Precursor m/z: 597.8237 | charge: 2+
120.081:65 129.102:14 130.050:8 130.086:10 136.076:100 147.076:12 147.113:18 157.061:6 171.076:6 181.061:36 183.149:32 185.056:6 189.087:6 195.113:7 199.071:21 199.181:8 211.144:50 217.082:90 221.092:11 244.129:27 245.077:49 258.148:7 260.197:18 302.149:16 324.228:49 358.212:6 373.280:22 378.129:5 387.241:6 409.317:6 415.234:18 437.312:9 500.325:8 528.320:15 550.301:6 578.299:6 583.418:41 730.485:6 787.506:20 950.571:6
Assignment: DEYGFPIIIK (99%)
Modifications: none
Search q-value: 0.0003
Neutral mass: 1193.633 Da
Termini: one end was not made by the enzyme
Stretches of unproven order: D1-E2, P6-I7
Interpreted peaks:
* 120.081 = imm F
* 129.102 = y1-H2O
* 130.086 = y1-NH3
* 136.076 = imm Y
* 147.113 = y1
* 183.149 = PI-CO internal
* 211.144 = PI internal
* 217.082 = a2
* 221.092 = YG internal
* 245.077 = b2
* 260.197 = y2
* 302.149 = GFP internal
* 324.228 = PII internal
* 358.212 = FPI internal
* 373.280 = y3
* 415.234 = GFPI internal
* 437.312 = PIII internal
* 583.418 = y5
* 730.485 = y6
* 787.506 = y7
* 950.571 = y8

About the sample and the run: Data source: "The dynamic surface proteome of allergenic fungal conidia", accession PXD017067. Sample conditions: organism: Alternaria alternata; material: resting conidia. The protease here was trypsin. Run on Q Exactive.